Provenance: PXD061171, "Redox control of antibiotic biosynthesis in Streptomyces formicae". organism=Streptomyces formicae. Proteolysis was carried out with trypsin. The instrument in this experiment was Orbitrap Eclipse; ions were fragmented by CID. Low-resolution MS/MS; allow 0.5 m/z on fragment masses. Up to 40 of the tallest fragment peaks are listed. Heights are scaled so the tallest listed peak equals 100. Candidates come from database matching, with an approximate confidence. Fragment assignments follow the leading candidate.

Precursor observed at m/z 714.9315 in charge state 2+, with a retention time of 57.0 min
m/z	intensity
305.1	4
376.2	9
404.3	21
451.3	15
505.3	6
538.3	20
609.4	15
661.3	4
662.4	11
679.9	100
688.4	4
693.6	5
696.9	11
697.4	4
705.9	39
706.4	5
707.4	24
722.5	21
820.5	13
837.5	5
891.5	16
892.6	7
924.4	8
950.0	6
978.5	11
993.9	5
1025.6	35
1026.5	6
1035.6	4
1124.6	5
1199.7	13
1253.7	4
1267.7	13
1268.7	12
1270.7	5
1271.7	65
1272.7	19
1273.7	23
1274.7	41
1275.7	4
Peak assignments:
376.2: a1+
404.3: b1+
451.3: y1+
505.3: b2+
538.3: y2+
609.4: y3+
705.9: precursor-H2O++
707.4: b4+
722.5: y4+
820.5: b5+
837.5: y5+
891.5: b6+
892.6: b6+ M+1
924.4: y6+
978.5: b7+
1025.6: y7+
1026.5: y7+ M+1
Top candidate: (+304.21)-VTSDLASK(+304.21)
Confidence: 0.99
Other contenders: none in contention
Modifications: a TMTpro tag on the N-terminus and a TMTpro tag on K8 | Chemical formula: C50[13C]14H111N11[15N]4O20 | Intensity explained: 42% | Cleavages seen: 7 of 7 | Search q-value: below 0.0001